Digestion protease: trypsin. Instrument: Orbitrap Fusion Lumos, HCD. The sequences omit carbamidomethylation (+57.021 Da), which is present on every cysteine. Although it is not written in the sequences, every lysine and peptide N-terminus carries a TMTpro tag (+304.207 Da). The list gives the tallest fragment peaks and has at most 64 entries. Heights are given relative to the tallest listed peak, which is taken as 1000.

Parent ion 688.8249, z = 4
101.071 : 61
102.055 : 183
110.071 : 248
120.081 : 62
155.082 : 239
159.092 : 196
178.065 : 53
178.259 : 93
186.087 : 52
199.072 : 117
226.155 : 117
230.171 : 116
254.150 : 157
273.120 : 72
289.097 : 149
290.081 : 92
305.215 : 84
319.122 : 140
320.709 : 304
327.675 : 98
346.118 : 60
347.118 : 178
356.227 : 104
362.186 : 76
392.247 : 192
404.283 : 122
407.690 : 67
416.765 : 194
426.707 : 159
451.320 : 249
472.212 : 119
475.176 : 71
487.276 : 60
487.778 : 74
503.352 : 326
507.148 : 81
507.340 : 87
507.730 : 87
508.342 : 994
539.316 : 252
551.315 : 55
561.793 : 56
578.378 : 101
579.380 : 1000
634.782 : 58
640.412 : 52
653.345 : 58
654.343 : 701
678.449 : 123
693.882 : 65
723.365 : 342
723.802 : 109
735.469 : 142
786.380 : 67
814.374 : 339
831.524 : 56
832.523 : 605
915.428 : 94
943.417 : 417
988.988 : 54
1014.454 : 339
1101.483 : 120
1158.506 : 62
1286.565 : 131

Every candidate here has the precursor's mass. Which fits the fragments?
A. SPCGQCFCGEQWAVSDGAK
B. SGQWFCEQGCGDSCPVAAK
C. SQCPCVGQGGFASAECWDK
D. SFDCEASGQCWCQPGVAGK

Select D (SFDCEASGQCWCQPGVAGK). The matched b and y ions number 3 for A, 2 for B, 2 for C and 16 for D.

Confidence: 99%
Peak labels:
y1: 451.320
y2: 508.342
y3: 579.380
y4: 678.449
y5: 735.469
y6: 832.523
y6^2: 416.765
b1: 392.247
b2: 539.316
b3: 654.343
b4: 814.374
b5: 943.417
b6: 1014.454
b7: 1101.483
b8: 1158.506
b9: 1286.565
a4: 786.380
a5: 915.428
internal PG: 155.082
internal GQ: 186.087
internal PGV: 254.150
internal SGQ: 273.120
internal QC: 289.097
internal CE: 290.081
internal CW-CO: 319.122
internal GQC: 346.118
internal CW: 347.118
internal QCW: 475.176
internal CWC: 507.148
immonium Q: 101.071
immonium E: 102.055
immonium F: 120.081
immonium W: 159.092
intact tag: 305.215